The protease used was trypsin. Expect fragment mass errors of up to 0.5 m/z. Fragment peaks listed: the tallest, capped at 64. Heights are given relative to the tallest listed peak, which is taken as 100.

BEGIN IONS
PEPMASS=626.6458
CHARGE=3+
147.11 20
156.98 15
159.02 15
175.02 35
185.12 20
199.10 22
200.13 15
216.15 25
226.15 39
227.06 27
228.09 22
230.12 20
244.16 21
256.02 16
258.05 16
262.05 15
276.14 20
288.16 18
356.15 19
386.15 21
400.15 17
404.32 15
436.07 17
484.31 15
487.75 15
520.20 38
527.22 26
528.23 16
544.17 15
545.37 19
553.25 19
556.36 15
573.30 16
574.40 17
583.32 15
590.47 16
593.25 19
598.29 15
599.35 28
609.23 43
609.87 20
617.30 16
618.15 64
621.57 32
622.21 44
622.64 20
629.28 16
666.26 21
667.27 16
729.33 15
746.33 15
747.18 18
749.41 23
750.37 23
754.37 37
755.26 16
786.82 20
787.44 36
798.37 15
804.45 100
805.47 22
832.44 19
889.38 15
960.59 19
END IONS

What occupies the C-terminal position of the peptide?
The residue is arginine (R).

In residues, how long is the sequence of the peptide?
The peptide has 17 residues.

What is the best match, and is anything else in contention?
TGFGALKNDGYSQNHLR (very strong, 99%)

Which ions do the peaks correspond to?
{"159.02": "b2", "175.02": "y1", "288.16": "y2", "487.75": "y8++", "545.37": "y9++", "593.25": "y16+++ or y10-H2O++", "666.26": "y11++", "754.37": "y6", "755.26": "y6 iso1", "786.82": "y14++ or b15-H2O++"}

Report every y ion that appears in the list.
y1, y2, y6, y8, y9 and y11.

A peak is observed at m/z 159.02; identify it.
The signal at m/z 159.02 is annotated b2: the first 2 residues (TG), charge 1+.

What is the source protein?
Transmembrane protease serine 11E (TMPRSS11E, Q9UL52), residues 314 to 330.

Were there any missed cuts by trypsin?
Missed cleavage count: 1; located after K7.